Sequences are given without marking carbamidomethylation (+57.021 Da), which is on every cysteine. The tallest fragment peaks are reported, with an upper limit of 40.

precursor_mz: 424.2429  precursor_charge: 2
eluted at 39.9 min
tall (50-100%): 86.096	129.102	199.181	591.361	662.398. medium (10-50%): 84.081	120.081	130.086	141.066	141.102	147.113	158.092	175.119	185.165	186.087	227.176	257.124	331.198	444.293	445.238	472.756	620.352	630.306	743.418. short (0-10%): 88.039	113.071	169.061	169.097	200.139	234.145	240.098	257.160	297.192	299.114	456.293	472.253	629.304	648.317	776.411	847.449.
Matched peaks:
- y1, 175.119
- y4, 444.293
- y5, 591.361
- y6, 662.398
- b2, 186.087
- b3, 257.124
- y2-17, 257.160
- b2-17, 169.061
- b3-17, 240.098
- a2, 158.092
- immonium L/I, 86.096
- immonium F, 120.081
ID: NAAFGIVR - near certain, 99%
Chemical formula: C38H62N12O10; Calculated monoisotopic mass: 846.4712 Da; Mass error: +0.1 ppm; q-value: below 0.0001; From protein: Embryo defective (KIW84_075213, A0A9D4VT54); Position in protein: 125-132; Precursor neutral mass: 846.471 Da

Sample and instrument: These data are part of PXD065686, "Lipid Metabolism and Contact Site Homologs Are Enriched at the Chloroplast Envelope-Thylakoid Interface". Origin (species): Lathyrus oleraceus. The study asks how lipids move from the chloroplast envelope to the thylakoid membrane, testing for direct membrane contacts. Pea chloroplast membranes were split into inner envelope and thylakoid fractions and then separated on continuous sucrose gradients. Serial gradient fractions were profiled by proteomics to find proteins enriched in an intermediate-density membrane population. Sample details: material: chloroplast membrane fraction; extract: sucrose gradient membrane fraction, in-gel tryptic digest. Proteolytic enzyme: trypsin. The spectra were recorded on Orbitrap Eclipse.